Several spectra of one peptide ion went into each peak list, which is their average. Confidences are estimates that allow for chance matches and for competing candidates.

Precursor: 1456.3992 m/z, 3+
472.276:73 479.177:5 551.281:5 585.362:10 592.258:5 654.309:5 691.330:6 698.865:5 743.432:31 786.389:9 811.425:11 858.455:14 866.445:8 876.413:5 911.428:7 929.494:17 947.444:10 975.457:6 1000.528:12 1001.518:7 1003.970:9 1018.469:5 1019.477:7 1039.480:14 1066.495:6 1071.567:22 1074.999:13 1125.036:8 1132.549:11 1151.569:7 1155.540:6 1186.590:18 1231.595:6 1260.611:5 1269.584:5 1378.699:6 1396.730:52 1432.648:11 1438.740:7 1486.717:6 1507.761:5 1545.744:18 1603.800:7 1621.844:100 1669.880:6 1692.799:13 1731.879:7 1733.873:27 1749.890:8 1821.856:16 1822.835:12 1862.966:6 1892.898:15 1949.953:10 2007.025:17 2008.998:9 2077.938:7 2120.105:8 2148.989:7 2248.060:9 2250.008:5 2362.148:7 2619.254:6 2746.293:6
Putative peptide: GEEYIVGQAAHNYLFEAGGAAVLGSIQPQPIDAAADGTLPLDK - confident, 99%
Mods: none | Calculated monoisotopic mass: 4366.1757 Da | Explained intensity: 83% | Residues whose order the peaks leave open: G1-Y4, G7-Q8, G24-S25, P28-Q29, P30-I31, G37-T38, P40-K43
Fragment matches:
y16 1621.844
y4 472.276
y14 1396.730
y7 743.432
y11 1071.567
y12 1186.590
b14 1545.744
y20 2007.025
y9 929.494
b16 1821.856
b17 1892.898
y8 858.455
b20^2 1039.480
b15 1692.799
b21^2 1074.999
y10 1000.528
b16+i 1822.835
y16^2 811.425
b13 1432.648
y5 585.362
b9 947.444
b22 2248.060
b19^2 1003.970
y17-18^2 866.445
y21 2120.105
y17 1749.890
y16-18 1603.800
y17-18 1731.879
b20 2077.938
y10+i 1001.518
b16^2 911.428
b10+i 1019.477
b21 2148.989
y18 1862.966
b21-17^2 1066.495
b27 2746.293
b11 1155.540
b6 691.330
y14-18 1378.699
b18^2 975.457
y15-17 1507.761
b8 876.413
b10 1018.469
b4 479.177
b12 1269.584
b5 592.258
y14^2 698.865
internal PQPID 551.281

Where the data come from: The sample was taken from Escherichia coli. Precursors were fragmented using HCD.